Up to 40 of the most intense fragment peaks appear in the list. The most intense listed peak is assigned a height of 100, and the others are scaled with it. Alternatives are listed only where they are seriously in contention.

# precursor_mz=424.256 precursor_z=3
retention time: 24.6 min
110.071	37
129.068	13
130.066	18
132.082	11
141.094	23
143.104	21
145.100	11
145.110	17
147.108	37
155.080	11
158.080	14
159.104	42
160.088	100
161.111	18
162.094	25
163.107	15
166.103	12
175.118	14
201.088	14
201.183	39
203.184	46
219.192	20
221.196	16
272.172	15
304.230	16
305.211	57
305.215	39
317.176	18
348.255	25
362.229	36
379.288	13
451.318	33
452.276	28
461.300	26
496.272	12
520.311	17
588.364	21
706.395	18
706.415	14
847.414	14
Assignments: 175.118 [y1 +R], 272.172 [y2 +P], 496.272 [y4 +SH], 706.395 [y6 +PI], 452.276 [b1 +(+304.21)-F], 110.071 [Imm-H], 305.211 [whole tag]
Proposed sequence: (+304.21)-FLPISHPR, fairly high
Cleavages seen: 5 of 7
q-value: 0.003
Observed mass: 1269.746 Da

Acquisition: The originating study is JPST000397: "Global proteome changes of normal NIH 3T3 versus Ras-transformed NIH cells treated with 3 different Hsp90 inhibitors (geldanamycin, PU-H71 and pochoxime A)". Organism of origin: Mus musculus. The sample was digested using trypsin. Instrument: TripleTOF 5600.